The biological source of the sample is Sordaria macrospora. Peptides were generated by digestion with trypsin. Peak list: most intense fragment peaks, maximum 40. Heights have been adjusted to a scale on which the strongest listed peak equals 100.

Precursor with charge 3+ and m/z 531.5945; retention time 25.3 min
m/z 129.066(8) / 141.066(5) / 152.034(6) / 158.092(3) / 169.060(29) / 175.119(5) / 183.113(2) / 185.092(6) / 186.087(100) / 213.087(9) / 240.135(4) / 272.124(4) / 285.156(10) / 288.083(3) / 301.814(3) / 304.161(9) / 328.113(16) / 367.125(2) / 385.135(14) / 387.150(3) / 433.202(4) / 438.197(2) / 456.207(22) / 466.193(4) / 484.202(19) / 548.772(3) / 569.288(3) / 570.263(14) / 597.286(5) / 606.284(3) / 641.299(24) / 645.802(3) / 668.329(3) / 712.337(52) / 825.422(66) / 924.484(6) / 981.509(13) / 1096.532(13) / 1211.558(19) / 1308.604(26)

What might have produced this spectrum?
1) GQVPDDGVIAAHEER (99%)

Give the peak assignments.
b2: 186.087
y7: 825.422
y6: 712.337
b2-NH3: 169.060
y12: 1308.604
y5: 641.299
internal PDDGV: 484.202
y11: 1211.558
internal PDD: 328.113
y4: 570.263
internal PDDG: 385.135
y9: 981.509
y10: 1096.532
b3: 285.156
y2: 304.161
internal PD: 213.087
y8: 924.484
internal PD-CO: 185.092
y1: 175.119
y11-H2O++: 597.286
y3: 433.202
internal DGV: 272.124
y11++: 606.284
internal DDG: 288.083
a2: 158.092
y10++: 548.772
internal DDGV: 387.150
y12-H2O++: 645.802